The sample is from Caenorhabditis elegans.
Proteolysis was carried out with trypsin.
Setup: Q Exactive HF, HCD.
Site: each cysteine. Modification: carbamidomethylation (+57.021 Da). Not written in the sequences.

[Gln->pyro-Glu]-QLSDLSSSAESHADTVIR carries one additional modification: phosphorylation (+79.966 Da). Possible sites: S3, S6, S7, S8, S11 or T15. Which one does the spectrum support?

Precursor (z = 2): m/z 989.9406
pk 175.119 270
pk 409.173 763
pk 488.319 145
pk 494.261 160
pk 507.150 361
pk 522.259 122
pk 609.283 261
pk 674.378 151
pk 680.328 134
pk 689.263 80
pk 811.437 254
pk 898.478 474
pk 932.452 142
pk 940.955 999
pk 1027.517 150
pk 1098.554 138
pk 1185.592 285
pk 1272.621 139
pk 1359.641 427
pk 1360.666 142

[Gln->pyro-Glu]-QLS[Phospho]DLSSSAESHADTVIR, with S3 as the site. S3 accounts for b4 at 507.150, y13^2+ at 680.328 and y13 at 1359.641, which S6 cannot do. There is a fit between b4 at 507.150, y12 at 1272.621 and y13 at 1359.641 and S3, and none between b4 at 507.150, y12 at 1272.621 and y13 at 1359.641 and S7. The ions b4 at 507.150, y11 at 1185.592 and y13 at 1359.641 fit S3 and not S8.

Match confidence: 99%
Fragment assignments:
y1: 175.119
b4-H3PO4: 409.173
y4: 488.319
b4: 507.150
b5-H3PO4: 522.259
b6-H3PO4: 609.283
y6: 674.378
y13^2+: 680.328
y7: 811.437
y8: 898.478
precursor-H3PO4^2+: 940.955
y9: 1027.517
y10: 1098.554
y11: 1185.592
y12: 1272.621
y13: 1359.641